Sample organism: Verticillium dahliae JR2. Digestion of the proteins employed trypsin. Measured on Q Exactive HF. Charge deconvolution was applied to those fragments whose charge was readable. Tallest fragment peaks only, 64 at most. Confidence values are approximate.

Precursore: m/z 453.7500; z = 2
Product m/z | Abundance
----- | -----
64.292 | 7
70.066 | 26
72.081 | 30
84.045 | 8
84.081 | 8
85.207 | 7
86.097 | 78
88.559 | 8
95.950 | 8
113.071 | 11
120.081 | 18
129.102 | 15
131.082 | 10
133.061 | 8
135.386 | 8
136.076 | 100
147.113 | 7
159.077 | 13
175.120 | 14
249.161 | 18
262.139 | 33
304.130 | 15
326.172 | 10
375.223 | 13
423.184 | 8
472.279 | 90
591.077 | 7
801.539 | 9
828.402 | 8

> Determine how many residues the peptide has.
8 residues in total.

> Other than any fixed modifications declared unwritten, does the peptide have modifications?
No, none to report.

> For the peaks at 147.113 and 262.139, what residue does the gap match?
The gap amounts to 115.026; the matching residue is aspartate (D) at residue mass 115.027.

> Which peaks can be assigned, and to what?
70.066 immonium P; 84.081 immonium K-NH3; 86.097 immonium L/I; 129.102 y1-H2O; 131.082 a2; 136.076 immonium Y; 147.113 y1; 159.077 b2; 262.139 y2; 304.130 b3-H2O; 326.172 int. PLD; 375.223 y3; 472.279 y4

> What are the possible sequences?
{"GTYLPLDK": "confident"}

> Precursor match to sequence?
Taking 453.7502 as the calculated m/z, the error equals -0.4 ppm.

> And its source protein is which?
Cupin type-2 domain-containing protein (BJF96_g7745, A0A2J8BW10), residues 173 to 180.

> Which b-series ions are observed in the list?
b2.

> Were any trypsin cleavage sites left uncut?
None present.